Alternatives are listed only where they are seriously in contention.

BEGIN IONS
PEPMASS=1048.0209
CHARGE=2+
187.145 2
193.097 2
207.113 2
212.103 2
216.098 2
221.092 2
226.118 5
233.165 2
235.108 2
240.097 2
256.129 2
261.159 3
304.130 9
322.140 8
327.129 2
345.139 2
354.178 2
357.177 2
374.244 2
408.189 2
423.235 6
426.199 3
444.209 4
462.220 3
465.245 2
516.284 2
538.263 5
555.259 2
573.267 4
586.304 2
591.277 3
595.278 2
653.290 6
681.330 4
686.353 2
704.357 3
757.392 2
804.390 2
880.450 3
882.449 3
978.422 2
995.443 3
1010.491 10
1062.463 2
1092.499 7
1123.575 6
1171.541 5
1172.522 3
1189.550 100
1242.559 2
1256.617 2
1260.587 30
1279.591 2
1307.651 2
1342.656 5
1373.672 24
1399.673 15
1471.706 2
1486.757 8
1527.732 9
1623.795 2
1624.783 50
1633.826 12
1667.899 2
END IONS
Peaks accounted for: int. PN 212.103; int. FI-CO 233.165; int. FI 261.159; b4-H2O 345.139; int. FIL 374.244; y3 423.235; b5-H2O 444.209; b5 462.220; y4 538.263; b6-H2O 591.277; y10++ 595.278; y5 653.290; b7-H2O 704.357; y8-NH3 978.422; y8 995.443; y9 1092.499; y10-H2O 1171.541; y10-NH3 1172.522; y10 1189.550; y11 1260.587; y12 1373.672; y13 1486.757; y14 1633.826
Call: STSSVFILAPPNLDDDFTR - 99%
Modifications: none; Chemical formula: C93H143N23O32; Theoretical neutral mass: 2094.0269 Da; Error: +0.1 ppm; Matched intensity: 56%; Bond coverage: 10 of 18; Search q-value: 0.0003; Source protein: GTPase-activating protein BEM2/IPL2 (BEM2, P39960); Neutral mass: 2094.027 Da

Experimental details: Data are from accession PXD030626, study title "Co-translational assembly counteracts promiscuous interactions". Species of origin: Saccharomyces cerevisiae. Recorded for this sample: material: affinity pull-down eluate. Protein digestion was performed with trypsin. Run on Orbitrap Fusion Lumos. Multiply charged fragments may be listed at their singly charged m/z, since the data were charge-deconvoluted.